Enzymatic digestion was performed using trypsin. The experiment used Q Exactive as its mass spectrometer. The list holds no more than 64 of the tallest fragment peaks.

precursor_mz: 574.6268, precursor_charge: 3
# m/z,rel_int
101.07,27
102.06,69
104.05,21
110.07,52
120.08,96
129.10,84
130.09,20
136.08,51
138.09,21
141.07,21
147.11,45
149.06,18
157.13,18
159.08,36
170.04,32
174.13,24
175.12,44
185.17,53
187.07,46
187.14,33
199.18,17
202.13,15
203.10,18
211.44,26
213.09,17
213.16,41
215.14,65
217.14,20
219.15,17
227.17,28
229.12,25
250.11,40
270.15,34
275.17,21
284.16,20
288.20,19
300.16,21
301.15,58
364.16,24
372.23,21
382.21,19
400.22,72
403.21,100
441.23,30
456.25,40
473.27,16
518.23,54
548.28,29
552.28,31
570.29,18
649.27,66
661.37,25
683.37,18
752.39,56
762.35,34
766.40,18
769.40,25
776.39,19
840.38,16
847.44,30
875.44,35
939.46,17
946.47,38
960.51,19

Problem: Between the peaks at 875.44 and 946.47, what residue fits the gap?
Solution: Spacing 71.03 -> alanine (A), residue mass 71.04.

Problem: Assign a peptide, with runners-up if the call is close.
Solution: GEIPEHIAIIMDGNGR (confident)

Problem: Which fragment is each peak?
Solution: Imm-E (102.06); Imm-M (104.05); Imm-H (110.07); a2 (159.08); y1 (175.12); b2 (187.07); b3 (300.16); int(PEH) (364.16); y4 (403.21); y5 (518.23); int(PEHIA) (548.28); y6 (649.27); int(PEHIAI) (661.37); y7 (762.35); b7 (776.39); b8 (847.44); y8 (875.44); y9 (946.47); b9 (960.51)